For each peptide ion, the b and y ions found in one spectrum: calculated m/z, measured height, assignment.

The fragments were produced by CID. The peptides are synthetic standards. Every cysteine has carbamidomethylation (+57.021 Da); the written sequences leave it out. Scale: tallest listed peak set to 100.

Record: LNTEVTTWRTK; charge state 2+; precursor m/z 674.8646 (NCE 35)
- 228.134, int 7 <b2>
- 248.160, int 4 <y2>
- 329.182, int 6 <b3>
- 346.198, int 1 <y5^2>
- 396.722, int 2 <y6^2>
- 404.262, int 14 <y3>
- 446.256, int 4 <y7^2>
- 458.225, int 8 <b4>
- 510.777, int 5 <y8^2>
- 551.288, int 2 <b9^2>
- 557.293, int 6 <b5>
- 561.301, int 59 <y9^2>
- 590.341, int 23 <y4>
- 601.812, int 4 <b10^2>
- 618.323, int 33 <y10^2>
- 658.341, int 3 <b6>
- 691.389, int 34 <y5>
- 759.388, int 2 <b7>
- 792.436, int 100 <y6>
- 891.505, int 56 <y7>
- 945.468, int 1 <b8>
- 1020.547, int 20 <y8>
- 1101.569, int 16 <b9>
- 1121.595, int 23 <y9>
- 1202.616, int 8 <b10>
- 1235.638, int 1 <y10>

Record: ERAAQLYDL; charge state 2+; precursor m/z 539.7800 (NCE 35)
- 247.129, int 45 <y2>
- 278.646, int 1 <b5^2>
- 286.151, int 4 <b2>
- 335.188, int 1 <b6^2>
- 357.188, int 1 <b3>
- 410.192, int 28 <y3>
- 416.719, int 14 <b7^2>
- 428.225, int 8 <b4>
- 474.233, int 100 <b8^2>
- 523.276, int 19 <y4>
- 556.284, int 25 <b5>
- 651.335, int 27 <y5>
- 669.368, int 42 <b6>
- 722.372, int 1 <y6>
- 793.409, int 4 <y7>
- 832.431, int 76 <b7>
- 947.458, int 21 <b8>
- 949.510, int 1 <y8>

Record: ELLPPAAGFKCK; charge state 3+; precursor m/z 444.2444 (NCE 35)
- 147.113, int 1 <y1>
- 218.123, int 1 <y3^2>
- 243.134, int 1 <b2>
- 291.657, int 1 <y4^2>
- 307.143, int 1 <y2>
- 320.168, int 1 <y5^2>
- 355.686, int 1 <y6^2>
- 356.218, int 1 <b3>
- 391.205, int 1 <y7^2>
- 435.238, int 4 <y3>
- 439.731, int 1 <y8^2>
- 453.271, int 1 <b4>
- 488.258, int 100 <y9^2>
- 544.800, int 6 <y10^2>
- 550.324, int 1 <b5>
- 582.307, int 1 <y4>
- 592.810, int 1 <b11^2>
- 601.342, int 1 <y11^2>
- 621.361, int 1 <b6>
- 639.328, int 1 <y5>
- 692.398, int 1 <b7>
- 710.365, int 1 <y6>
- 749.419, int 1 <b8>
- 781.403, int 1 <y7>

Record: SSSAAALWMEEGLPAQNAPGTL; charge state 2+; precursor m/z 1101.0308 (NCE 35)
- 387.224, int 10 <y4>
- 404.178, int 2 <b5>
- 458.261, int 3 <y5>
- 475.215, int 2 <b6>
- 572.304, int 2 <y6>
- 588.299, int 6 <b7>
- 700.362, int 2 <y7>
- 771.400, int 5 <y8>
- 774.378, int 8 <b8>
- 868.452, int 100 <y9>
- 905.419, int 4 <b9>
- 981.536, int 8 <y10>
- 1034.461, int 8 <b10>
- 1038.558, int 20 <y11>
- 1163.504, int 11 <b11>
- 1167.600, int 13 <y12>
- 1220.525, int 8 <b12>
- 1296.643, int 11 <y13>
- 1333.609, int 69 <b13>
- 1427.683, int 23 <y14>
- 1430.662, int 6 <b14>
- 1501.699, int 6 <b15>
- 1613.763, int 14 <y15>
- 1629.758, int 4 <b16>
- 1726.847, int 5 <y16>
- 1743.801, int 3 <b17>
- 1797.884, int 2 <y17>
- 1814.838, int 26 <b18>
- 1939.958, int 1 <y19>

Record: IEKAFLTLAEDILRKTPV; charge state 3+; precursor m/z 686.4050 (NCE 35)
- 215.139, int 13 <y2>
- 243.134, int 4 <b2>
- 295.171, int 1 <b5^2>
- 316.187, int 3 <y3>
- 351.713, int 1 <b6^2>
- 357.237, int 2 <y6^2>
- 371.229, int 3 <b3>
- 402.237, int 1 <b7^2>
- 413.779, int 4 <y7^2>
- 442.266, int 11 <b4>
- 444.282, int 3 <y4>
- 471.293, int 4 <y8^2>
- 494.297, int 1 <b9^2>
- 558.819, int 1 <b10^2>
- 571.332, int 8 <y10^2>
- 589.334, int 5 <b5>
- 600.383, int 12 <y5>
- 616.332, int 5 <b11^2>
- 627.874, int 9 <y11^2>
- 672.874, int 3 <b12^2>
- 678.398, int 6 <y12^2>
- 702.419, int 4 <b6>
- 713.467, int 4 <y6>
- 729.416, int 1 <b13^2>
- 734.940, int 18 <y13^2>
- 803.466, int 3 <b7>
- 807.467, int 7 <b14^2>
- 808.475, int 61 <y14^2>
- 826.551, int 4 <y7>
- 843.993, int 95 <y15^2>
- 871.514, int 21 <b15^2>
- 908.041, int 100 <y16^2>
- 916.550, int 2 <b8>
- 922.038, int 46 <b16^2>
- 941.578, int 3 <y8>
- 970.564, int 1 <b17^2>
- 972.562, int 15 <y17^2>
- 987.587, int 1 <b9>
- 1070.620, int 3 <y9>
- 1116.630, int 1 <b10>
- 1141.658, int 2 <y10>
- 1231.657, int 2 <b11>
- 1254.742, int 1 <y11>
- 1344.741, int 1 <b12>
- 1355.789, int 1 <y12>
- 1457.825, int 1 <b13>
- 1615.942, int 1 <y14>
- 1686.979, int 1 <y15>

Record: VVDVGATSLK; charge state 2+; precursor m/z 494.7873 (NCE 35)
- 199.144, int 33 <b2>
- 260.160, int 1 <y5^2>
- 260.197, int 1 <y2>
- 288.671, int 1 <y6^2>
- 314.171, int 22 <b3>
- 338.205, int 1 <y7^2>
- 347.229, int 4 <y3>
- 395.719, int 1 <y8^2>
- 413.239, int 19 <b4>
- 448.277, int 6 <y4>
- 470.261, int 4 <b5>
- 519.314, int 8 <y5>
- 541.298, int 4 <b6>
- 576.335, int 61 <y6>
- 642.346, int 3 <b7>
- 675.404, int 20 <y7>
- 729.378, int 1 <b8>
- 790.430, int 100 <y8>
- 842.462, int 2 <b9>
- 889.499, int 6 <y9>

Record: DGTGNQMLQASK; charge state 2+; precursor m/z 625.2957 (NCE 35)
- 234.145, int 38 <y2>
- 274.103, int 13 <b3>
- 305.182, int 78 <y3>
- 331.125, int 10 <b4>
- 339.186, int 1 <y6^2>
- 403.215, int 3 <y7^2>
- 433.241, int 100 <y4>
- 445.168, int 3 <b5>
- 460.237, int 7 <y8^2>
- 539.271, int 71 <y10^2>
- 546.325, int 80 <y5>
- 567.782, int 46 <y11^2>
- 573.226, int 18 <b6>
- 677.365, int 73 <y6>
- 704.267, int 19 <b7>
- 805.424, int 34 <y7>
- 817.351, int 28 <b8>
- 919.467, int 39 <y8>
- 945.409, int 33 <b9>
- 976.488, int 47 <y9>
- 1016.447, int 27 <b10>
- 1077.536, int 1 <y10>
- 1103.479, int 28 <b11>
- 1134.557, int 1 <y11>